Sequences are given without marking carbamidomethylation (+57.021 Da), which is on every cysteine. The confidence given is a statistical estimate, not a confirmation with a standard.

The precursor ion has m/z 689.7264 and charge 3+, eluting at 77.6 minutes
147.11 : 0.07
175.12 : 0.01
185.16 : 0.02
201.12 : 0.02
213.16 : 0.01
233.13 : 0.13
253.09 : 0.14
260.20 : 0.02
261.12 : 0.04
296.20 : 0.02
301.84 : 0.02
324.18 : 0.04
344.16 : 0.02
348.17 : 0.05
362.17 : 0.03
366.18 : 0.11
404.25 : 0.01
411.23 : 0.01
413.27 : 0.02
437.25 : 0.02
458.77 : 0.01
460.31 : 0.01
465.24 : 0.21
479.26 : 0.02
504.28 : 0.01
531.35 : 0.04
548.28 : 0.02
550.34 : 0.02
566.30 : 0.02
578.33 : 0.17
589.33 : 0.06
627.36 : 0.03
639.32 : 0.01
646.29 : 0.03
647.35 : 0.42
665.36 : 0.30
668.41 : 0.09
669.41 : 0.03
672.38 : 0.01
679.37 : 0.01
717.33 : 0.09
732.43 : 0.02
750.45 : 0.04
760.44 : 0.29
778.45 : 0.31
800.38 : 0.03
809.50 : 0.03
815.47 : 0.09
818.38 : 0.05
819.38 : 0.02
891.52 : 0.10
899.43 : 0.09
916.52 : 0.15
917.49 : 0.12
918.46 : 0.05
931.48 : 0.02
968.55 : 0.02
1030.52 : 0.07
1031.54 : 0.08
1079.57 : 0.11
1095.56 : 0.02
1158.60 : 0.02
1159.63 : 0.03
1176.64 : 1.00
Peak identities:
147.11 → y1
185.16 → int. LV-CO
201.12 → int. IS
213.16 → int. LV
233.13 → b4(2+)
253.09 → b2
260.20 → y2
261.12 → int. PY
324.18 → b6-H2O(2+)
344.16 → int. PYT-H2O
348.17 → b3-H2O
362.17 → int. PYT
366.18 → b3
437.25 → a4
458.77 → y8(2+)
460.31 → y4
465.24 → b4
531.35 → y5
550.34 → a5
578.33 → b5
646.29 → int. PYTFH
647.35 → b6-H2O
665.36 → b6
668.41 → y6
717.33 → int. PYTFHA
750.45 → a7
760.44 → b7-H2O
778.45 → b7
815.47 → y7
891.52 → b8
916.52 → y8
1079.57 → y9
1159.63 → y10-NH3
1176.64 → y10
Suggested sequence: HDLVISLIPYTFHATVIK (high)
PTMs: none; Elemental formula: C99H155N23O25; Theoretical neutral mass: 2066.1564 Da; Share of listed intensity explained: 81%; Protein: Saccharopine dehydrogenase [NADP(+), L-glutamate-forming] (SMACR_02595, A0A8S9A061)

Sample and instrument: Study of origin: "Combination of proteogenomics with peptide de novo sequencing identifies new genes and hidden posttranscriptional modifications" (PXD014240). Sample origin: Sordaria macrospora. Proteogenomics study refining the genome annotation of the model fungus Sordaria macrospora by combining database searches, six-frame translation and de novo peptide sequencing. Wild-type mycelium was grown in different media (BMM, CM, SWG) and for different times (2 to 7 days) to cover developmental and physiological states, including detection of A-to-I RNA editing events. The sample: strain: R19027 (wild type); genotype: wild type; genome: PRJNA391581; material: mycelium; time: 7 days; medium: BMM liquid medium; method: trypsin digestion, pH 8. enzyme=trypsin.